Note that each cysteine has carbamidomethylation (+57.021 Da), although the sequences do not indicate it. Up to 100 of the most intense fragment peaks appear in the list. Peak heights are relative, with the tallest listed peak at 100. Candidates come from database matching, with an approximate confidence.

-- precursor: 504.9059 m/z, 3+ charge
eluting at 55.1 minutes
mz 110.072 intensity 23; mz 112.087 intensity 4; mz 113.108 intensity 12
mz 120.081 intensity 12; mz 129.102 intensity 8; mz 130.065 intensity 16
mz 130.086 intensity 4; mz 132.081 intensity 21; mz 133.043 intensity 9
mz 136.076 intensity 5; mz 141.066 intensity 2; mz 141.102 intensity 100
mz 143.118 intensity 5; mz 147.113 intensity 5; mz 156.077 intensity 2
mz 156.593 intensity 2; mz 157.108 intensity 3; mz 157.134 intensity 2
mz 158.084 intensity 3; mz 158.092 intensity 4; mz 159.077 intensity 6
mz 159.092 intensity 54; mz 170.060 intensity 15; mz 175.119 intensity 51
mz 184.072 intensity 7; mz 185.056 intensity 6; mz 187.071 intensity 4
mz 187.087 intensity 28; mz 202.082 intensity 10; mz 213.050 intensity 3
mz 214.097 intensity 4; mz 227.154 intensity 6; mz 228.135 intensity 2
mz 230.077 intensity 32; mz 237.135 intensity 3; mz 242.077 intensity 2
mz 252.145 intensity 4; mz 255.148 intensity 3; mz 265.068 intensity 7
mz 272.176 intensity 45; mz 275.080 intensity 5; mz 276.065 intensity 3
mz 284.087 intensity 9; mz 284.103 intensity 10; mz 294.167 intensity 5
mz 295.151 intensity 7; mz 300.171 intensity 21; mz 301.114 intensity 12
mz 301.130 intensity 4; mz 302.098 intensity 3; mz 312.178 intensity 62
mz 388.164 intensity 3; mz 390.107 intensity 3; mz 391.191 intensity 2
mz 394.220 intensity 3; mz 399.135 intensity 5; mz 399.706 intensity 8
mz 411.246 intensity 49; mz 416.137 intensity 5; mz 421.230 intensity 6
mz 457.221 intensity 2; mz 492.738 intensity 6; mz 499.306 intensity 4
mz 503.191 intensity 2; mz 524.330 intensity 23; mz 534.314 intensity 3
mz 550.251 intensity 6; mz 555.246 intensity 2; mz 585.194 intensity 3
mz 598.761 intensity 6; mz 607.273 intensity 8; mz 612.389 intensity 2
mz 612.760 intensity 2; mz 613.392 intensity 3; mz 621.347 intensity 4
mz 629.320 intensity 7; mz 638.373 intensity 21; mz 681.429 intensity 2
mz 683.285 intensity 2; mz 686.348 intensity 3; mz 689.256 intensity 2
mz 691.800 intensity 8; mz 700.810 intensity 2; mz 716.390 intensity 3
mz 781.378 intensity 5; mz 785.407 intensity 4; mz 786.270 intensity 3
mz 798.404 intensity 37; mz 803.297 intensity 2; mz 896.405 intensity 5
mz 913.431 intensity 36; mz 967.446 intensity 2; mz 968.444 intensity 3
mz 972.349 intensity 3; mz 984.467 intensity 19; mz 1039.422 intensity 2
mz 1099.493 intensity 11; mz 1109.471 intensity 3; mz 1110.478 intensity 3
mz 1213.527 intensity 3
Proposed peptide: LWNDADCNLVHR
ID confidence: very high, 99%
Mods: only the fixed ones
Molecular formula: C64H97N21O20S
Error: +1.3 ppm
Intensity explained: 63%
Bond coverage: 10 of 11
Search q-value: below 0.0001
Protein's organism: Dicentrarchus labrax
Neutral mass: 1511.696 Da
Order not fixed by the main ion series: L1-W2
Fragment ions:
312.18 y2
159.09 W immonium
175.12 y1
411.25 y3
272.18 a2
798.40 y6
913.43 y7
230.08 int(ND)
110.07 H immonium
524.33 y4
300.17 b2
638.37 y5
984.47 y8
301.11 int(NDA)
1099.49 y9
202.08 int(ND-CO)
133.04 C(cam) immonium
691.80 y11-NH3 2+
399.71 y6 2+
607.27 y10 2+
295.15 y2-NH3
598.76 y10-NH3 2+
492.74 y8 2+
550.25 y9 2+
159.08 int(DA-CO)
275.08 int(CN)
896.41 y7-NH3
294.17 y2-H2O
781.38 y6-NH3
112.09 R-NH3 immonium
187.07 int(DA)
621.35 y5-NH3
158.09 y1-NH3
301.13 int(WN)
1213.53 y10
302.10 int(DAD)
276.07 int(DC)
157.11 y1-H2O
237.14 int(VH)
390.11 int(DCN)
394.22 y3-NH3
388.16 int(CNL)
972.35 b8-NH3
968.44 y8-NH3 M+1
228.14 int(NL)
967.45 y8-NH3
156.59 y2 2+
391.19 y6-NH3 2+
457.22 y7 2+
503.19 int(DCNL)

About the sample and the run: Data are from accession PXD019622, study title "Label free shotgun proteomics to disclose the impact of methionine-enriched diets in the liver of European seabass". The sample originates from Dicentrarchus labrax. Sample details: material: liver; time: 85 days of feeding. The digestion used trypsin. Run on Q Exactive.